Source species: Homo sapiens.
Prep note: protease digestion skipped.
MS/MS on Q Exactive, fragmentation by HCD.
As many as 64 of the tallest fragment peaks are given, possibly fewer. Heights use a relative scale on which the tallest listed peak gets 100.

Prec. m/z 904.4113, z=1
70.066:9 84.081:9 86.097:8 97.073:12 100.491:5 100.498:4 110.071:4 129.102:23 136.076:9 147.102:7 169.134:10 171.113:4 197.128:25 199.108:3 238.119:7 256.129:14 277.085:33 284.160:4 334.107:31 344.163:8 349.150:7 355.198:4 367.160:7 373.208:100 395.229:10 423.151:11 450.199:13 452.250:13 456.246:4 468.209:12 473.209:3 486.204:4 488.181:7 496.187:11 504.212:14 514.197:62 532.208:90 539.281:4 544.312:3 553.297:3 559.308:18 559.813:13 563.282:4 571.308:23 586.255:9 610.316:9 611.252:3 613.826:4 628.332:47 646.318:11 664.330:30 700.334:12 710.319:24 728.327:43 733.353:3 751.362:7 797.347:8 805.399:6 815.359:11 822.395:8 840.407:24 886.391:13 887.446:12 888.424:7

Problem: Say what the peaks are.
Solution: 373.21: y4, 571.31: y6, 628.33: y7, 277.09: b2, 334.11: b3, 532.21: b5, 728.33: b7, 815.36: b8, 355.20: y4-H2O, 456.25: y5-H2O, 553.30: y6-H2O, 610.32: y7-H2O, 367.16: b4-CH4SO, 468.21: b5-CH4SO, 514.20: b5-H2O, 611.25: b6-H2O, 664.33: b7-CH4SO, 710.32: b7-H2O, 751.36: b8-CH4SO, 797.35: b8-H2O, 504.21: a5, 700.33: a7, 840.41: precursor-CH4SO, 886.39: precursor-H2O, 169.13: int PV-CO, 171.11: int PT-CO, 197.13: int PV, 199.11: int PT, 238.12: int GPT-H2O, 256.13: int GPT, 284.16: int PVS, 395.23: int PTPV, 70.07: Imm-P

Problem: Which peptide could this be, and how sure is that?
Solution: M[+15.9949]EGPTPVSA, probability 99%

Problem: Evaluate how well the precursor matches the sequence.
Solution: By calculation the m/z is 904.4081, which means an error of +3.6 ppm.